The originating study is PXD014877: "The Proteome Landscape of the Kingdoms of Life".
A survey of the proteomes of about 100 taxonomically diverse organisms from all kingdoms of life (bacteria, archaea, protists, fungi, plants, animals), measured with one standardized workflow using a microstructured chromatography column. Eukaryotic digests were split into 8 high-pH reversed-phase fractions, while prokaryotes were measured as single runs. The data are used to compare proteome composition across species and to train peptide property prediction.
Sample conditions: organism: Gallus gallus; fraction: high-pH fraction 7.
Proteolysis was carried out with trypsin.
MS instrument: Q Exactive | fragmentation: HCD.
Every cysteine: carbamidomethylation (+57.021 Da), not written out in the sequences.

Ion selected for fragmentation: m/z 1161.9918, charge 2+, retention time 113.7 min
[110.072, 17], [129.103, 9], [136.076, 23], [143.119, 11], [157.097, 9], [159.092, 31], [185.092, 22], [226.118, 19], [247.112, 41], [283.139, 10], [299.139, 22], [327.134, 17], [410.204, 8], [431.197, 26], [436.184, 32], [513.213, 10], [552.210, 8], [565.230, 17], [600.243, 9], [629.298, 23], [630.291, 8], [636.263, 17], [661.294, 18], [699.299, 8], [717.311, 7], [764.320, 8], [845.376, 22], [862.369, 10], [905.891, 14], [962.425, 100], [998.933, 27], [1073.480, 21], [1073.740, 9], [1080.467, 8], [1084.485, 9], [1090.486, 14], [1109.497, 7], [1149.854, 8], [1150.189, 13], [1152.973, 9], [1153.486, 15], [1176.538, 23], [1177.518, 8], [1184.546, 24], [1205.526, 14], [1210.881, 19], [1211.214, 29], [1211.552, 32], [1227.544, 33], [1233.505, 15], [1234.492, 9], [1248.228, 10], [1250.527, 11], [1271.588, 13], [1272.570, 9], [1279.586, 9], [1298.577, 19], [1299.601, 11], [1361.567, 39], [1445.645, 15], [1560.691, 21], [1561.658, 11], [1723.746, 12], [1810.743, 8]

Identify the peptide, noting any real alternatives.
YYWSYDFAHQPTQAECEK
Estimated probability: 99%

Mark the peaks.
imm. H = 110.072, y1-H2O+ = 129.103, imm. Y = 136.076, imm. W = 159.092, internal-QP = 226.118, a2+ = 299.139, b2+ = 327.134, y3+ = 436.184, b3+ = 513.213, internal-WSYD = 552.210, y4+ = 565.230, b4+ = 600.243, y5+ = 636.263, y6+ = 764.320, y14++ = 862.369, y15++ = 905.891, y8+ = 962.425, y16++ = 998.933, y17++ = 1080.467, y9+ = 1090.486, parent-H2O++ = 1152.973, parent-NH3++ = 1153.486, y10+ = 1227.544, b9+ = 1233.505, y11+ = 1298.577, b10+ = 1361.567, y12+ = 1445.645, y13+ = 1560.691, y14+ = 1723.746, y15+ = 1810.743

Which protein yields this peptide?
Vitronectin (VTN, O12945, Gallus gallus), residues 276 to 293.

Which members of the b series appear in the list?
b2, b3, b4, b9 and b10.